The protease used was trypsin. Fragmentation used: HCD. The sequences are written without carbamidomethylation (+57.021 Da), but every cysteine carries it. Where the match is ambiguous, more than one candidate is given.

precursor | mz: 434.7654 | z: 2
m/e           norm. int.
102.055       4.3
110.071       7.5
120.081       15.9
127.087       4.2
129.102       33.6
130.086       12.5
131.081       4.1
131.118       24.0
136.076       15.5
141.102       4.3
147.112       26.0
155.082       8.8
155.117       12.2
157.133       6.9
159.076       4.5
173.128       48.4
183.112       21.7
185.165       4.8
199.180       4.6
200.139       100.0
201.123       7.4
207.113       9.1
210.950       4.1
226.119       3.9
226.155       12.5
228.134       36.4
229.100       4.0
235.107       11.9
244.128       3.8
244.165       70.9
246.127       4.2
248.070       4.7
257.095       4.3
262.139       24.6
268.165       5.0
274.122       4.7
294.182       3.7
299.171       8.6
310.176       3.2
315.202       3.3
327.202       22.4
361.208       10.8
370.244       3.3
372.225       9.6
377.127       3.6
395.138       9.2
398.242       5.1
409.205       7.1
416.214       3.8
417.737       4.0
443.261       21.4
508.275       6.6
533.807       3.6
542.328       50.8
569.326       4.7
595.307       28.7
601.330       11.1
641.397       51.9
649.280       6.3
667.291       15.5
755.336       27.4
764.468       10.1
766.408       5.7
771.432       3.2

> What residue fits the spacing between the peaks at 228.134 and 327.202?
For a gap of 99.068, the match is valine (V), with residue mass 99.068.

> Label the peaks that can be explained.
- y1, 147.112
- y2, 244.165
- y3, 315.202
- y4, 372.225
- y5, 443.261
- y6, 542.328
- y7, 641.397
- b2, 228.134
- b3, 327.202
- y1-H2O, 129.102
- y1-NH3, 130.086
- y2-H2O, 226.155
- b3-NH3, 310.176
- a2, 200.139
- internal GAP, 226.119
- internal VAGA, 299.171

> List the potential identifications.
NLVVAGAPK
Match probability: 0.99

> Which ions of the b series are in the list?
b2 and b3.

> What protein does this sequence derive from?
Polyribonucleotide nucleotidyltransferase 1, mitochondrial (PNPT1, Q8TCS8), residues 215 to 223.

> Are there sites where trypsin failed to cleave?
It has none.

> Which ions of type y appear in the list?
y1, y2, y3, y4, y5, y6 and y7.